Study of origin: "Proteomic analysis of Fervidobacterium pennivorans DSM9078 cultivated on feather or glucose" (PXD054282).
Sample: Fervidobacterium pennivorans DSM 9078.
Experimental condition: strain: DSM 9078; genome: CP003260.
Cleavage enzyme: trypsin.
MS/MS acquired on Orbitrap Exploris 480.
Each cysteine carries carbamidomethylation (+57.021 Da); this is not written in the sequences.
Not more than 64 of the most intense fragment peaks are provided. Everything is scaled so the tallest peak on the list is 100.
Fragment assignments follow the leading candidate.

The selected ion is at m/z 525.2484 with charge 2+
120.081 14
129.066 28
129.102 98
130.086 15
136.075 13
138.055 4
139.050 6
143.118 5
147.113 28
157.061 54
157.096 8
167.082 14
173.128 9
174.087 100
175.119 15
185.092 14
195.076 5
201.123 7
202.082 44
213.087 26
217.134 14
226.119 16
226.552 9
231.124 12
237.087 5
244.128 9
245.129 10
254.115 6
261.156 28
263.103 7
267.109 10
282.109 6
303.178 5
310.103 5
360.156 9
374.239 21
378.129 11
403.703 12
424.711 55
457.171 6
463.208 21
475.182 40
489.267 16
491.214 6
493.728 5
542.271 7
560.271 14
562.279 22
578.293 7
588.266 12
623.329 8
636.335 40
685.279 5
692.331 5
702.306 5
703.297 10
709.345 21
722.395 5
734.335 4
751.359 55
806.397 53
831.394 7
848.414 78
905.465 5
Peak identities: 147.113 (y1), 261.156 (y2), 374.239 (y3), 489.267 (y4), 636.335 (y5), 751.359 (y6), 848.414 (y7), 424.711 (y7^2+), 202.082 (b2), 129.102 (y1-H2O), 130.086 (y1-NH3), 244.128 (y2-NH3), 734.335 (y6-NH3), 831.394 (y7-NH3), 282.109 (b3-NH3), 174.087 (a2), 157.096 (internal SP-CO), 167.082 (internal SP-H2O), 185.092 (internal SP), 213.087 (internal PD), 263.103 (internal DF), 360.156 (internal PDF), 378.129 (internal DFD), 475.182 (internal PDFD), 491.214 (internal DFDL), 588.266 (internal PDFDL), 702.306 (internal PDFDLN), 120.081 (F immonium)
Leading candidate: NSPDFDLNK (confidence 99%)
Modified residues: none | Theoretical neutral mass: 1048.4825 Da | Precursor error: -0.3 ppm | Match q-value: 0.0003 | Protein match: Transcriptional regulator (Ferpe_0965, H9UC32) | Location: 47-55 | Taxon: Fervidobacterium pennivorans | Measured neutral mass: 1048.482 Da